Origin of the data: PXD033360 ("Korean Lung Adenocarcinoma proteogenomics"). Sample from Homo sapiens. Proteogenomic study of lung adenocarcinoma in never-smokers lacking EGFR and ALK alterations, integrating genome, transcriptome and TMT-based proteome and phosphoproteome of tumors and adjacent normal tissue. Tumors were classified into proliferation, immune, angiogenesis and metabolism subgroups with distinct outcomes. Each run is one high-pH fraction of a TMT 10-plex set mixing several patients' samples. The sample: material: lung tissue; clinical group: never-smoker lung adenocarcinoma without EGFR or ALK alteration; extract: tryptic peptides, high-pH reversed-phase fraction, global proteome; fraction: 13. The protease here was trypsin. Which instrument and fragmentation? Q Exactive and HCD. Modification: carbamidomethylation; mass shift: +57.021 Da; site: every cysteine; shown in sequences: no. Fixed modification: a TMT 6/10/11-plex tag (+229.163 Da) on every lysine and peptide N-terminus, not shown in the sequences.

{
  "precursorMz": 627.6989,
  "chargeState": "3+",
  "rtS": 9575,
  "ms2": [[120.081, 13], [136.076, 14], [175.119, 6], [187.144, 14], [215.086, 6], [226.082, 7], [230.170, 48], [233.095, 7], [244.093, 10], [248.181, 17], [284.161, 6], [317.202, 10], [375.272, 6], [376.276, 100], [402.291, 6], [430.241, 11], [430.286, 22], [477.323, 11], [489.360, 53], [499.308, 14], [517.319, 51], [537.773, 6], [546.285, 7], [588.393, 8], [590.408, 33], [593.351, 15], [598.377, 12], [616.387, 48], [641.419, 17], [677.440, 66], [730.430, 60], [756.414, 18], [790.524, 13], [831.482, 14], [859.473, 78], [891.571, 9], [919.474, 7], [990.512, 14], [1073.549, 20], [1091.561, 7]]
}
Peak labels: 376.28 is y_1, 489.36 is y_2, 590.41 is y_3, 677.44 is y_4, 790.52 is y_5, 891.57 is y_6, 317.20 is b_1, 430.29 is b_2, 517.32 is b_3, 616.39 is b_4, 730.43 is b_5, 859.47 is b_6, 990.51 is b_7, 1091.56 is b_8, 499.31 is b_3-18, 598.38 is b_4-18, 1073.55 is b_8-18, 402.29 is a_2, 588.39 is a_4, 831.48 is a_6, 215.09 is MT-18 internal, 226.08 is NE-18 internal, 233.10 is MT internal, 244.09 is NE internal, 230.17 is whole tag
First choice: SLSVNEMTLSTLK
Chance of being right: 0.99
Next best: none
Calculated monoisotopic mass: 1880.0694 Da | Mass error: +2.9 ppm | Bond coverage: 12 of 12 | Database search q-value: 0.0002 | Organism: Homo sapiens | Neutral mass: 1880.075 Da